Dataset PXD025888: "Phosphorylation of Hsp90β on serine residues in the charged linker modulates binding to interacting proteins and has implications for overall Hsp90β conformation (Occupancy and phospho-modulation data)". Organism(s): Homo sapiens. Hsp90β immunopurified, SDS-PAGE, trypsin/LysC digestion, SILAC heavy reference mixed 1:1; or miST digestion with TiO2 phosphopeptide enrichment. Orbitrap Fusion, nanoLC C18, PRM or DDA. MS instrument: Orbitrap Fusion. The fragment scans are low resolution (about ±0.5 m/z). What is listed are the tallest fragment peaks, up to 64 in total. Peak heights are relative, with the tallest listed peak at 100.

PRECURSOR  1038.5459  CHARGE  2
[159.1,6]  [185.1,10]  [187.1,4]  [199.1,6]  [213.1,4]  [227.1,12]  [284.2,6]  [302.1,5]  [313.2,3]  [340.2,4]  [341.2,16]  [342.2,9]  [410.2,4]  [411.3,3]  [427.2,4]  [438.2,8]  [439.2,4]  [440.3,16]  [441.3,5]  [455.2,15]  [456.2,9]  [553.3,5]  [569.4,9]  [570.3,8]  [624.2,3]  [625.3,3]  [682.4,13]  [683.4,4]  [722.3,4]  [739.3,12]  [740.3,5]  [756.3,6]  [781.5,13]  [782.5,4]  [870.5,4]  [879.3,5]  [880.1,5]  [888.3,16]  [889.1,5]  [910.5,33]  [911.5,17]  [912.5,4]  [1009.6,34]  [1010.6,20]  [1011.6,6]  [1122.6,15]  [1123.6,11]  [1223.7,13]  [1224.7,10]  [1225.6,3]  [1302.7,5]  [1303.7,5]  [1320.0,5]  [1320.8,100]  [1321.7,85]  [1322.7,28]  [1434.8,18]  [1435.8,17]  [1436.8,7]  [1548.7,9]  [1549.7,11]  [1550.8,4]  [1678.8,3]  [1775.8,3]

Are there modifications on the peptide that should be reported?
Yes: a heavy SILAC label on R19.

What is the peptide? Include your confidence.
1. SVDPENNPTLVEVLEGVVR[Label:13C(6)15N(4)] (0.99)

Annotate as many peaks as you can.
185.1 = y1+; 440.3 = y4+; 569.4 = y5+; 682.4 = y6+; 781.5 = y7+; 910.5 = y8+; 1009.6 = y9+; 1122.6 = y10+; 1223.7 = y11+; 1320.8 = y12+; 1434.8 = y13+; 1548.7 = y14+; 888.3 = y16++; 187.1 = b2+; 302.1 = b3+; 756.3 = b7+; 1302.7 = y12-H2O+; 1303.7 = y12-NH3+; 624.2 = b6-H2O+; 625.3 = b6-NH3+; 739.3 = b7-NH3+; 1775.8 = b17-NH3+; 159.1 = a2+; 441.3 = y4+ iso1; 683.4 = y6+ iso1; 740.3 = b7-NH3+ iso1; 782.5 = y7+ iso1; 911.5 = y8+ iso1; 1010.6 = y9+ iso1; 1123.6 = y10+ iso1; 1224.7 = y11+ iso1; 1321.7 = y12+ iso1; 1435.8 = y13+ iso1; 1549.7 = y14+ iso1

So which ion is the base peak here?
It is y12+ at m/z 1320.8: the last 12 residues (PTLVEVLEGVVR), charge 1+.